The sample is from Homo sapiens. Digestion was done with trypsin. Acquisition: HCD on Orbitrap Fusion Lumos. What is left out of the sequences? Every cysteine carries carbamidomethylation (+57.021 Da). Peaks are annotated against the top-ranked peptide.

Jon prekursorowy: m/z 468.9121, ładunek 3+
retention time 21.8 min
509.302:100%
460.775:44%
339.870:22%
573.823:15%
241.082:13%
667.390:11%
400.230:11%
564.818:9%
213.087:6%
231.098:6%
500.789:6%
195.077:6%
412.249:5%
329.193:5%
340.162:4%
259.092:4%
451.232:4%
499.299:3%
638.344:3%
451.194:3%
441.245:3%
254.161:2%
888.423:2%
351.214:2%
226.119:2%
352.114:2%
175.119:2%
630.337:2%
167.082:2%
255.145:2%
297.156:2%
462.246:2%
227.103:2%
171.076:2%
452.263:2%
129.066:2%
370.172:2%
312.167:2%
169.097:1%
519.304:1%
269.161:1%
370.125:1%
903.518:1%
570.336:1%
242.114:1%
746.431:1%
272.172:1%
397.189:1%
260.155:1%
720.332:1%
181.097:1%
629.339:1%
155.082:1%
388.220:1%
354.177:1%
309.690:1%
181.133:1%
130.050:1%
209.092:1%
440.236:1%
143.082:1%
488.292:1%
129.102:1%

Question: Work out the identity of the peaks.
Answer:
129.066,internal AG
155.082,internal GP
169.097,internal PA
175.119,y1
209.092,internal EP-18
226.119,internal AGP
227.103,internal EP
231.098,a2
241.082,b2-18
254.161,y2-18
255.145,y2-17
259.092,b2
272.172,y2
312.167,y3-17
329.193,y3
339.870,y10^3
351.214,internal PPR
370.125,b3-18
400.230,y4
412.249,y8^2
452.263,y9-17^2
460.775,y9^2
499.299,y5
500.789,y10-17^2
509.302,y10^2
519.304,internal PPRPA
564.818,y11-18^2
570.336,y6
573.823,y11^2
629.339,y12-18^2
638.344,y12^2
667.390,y7
720.332,b6-18
888.423,b8-18
903.518,y9-17

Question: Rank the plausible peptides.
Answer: EEEPPRPAVAGPR (prob. 99%)